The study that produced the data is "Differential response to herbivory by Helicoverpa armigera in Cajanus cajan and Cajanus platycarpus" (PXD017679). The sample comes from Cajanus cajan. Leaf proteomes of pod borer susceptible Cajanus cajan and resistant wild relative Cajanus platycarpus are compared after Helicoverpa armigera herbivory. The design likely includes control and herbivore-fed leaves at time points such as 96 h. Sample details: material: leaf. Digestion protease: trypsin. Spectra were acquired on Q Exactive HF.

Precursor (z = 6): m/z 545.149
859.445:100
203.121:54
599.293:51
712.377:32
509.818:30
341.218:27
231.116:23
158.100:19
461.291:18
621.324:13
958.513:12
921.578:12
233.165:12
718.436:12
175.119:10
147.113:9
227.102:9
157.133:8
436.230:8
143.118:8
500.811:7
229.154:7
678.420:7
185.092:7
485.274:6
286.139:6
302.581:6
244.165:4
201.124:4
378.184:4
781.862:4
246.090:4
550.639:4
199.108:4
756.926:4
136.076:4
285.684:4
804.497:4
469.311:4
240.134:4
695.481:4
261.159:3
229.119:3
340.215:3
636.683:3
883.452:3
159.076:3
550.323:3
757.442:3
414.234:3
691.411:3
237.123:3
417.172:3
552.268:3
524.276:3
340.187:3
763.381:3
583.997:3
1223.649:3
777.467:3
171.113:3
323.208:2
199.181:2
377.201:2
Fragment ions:
mz,ion
147.113,y1
244.165,y2
341.218,y3
171.113,y3++
469.311,y4
695.481,y6
921.578,y8
461.291,y8++
509.818,y9++
340.215,y9+++
485.274,b5
756.926,b14++
550.639,b15+++
323.208,y3-H2O
500.811,y9-H2O++
157.133,a2
286.139,int. DGI
340.187,int. PEL
414.234,int. LKDG
550.323,int. PPELI
678.420,int. PPELIK
136.076,Imm-Y
Ranking: {"ALKDGIAVEKPIYNHVTGLLDPPELIKPPK": "high"}
Mods: none | Formula: C152H249N37O42 | Explained intensity: 27% | Bond coverage: 10 of 29 | Protein: Phosphoribulokinase (KK1_000611, A0A151SI13) | Location: 151-180 | Neutral mass: 3264.850 Da | Stretches of unproven order: A1-G5, I6-N14, V16-D21, P23-E24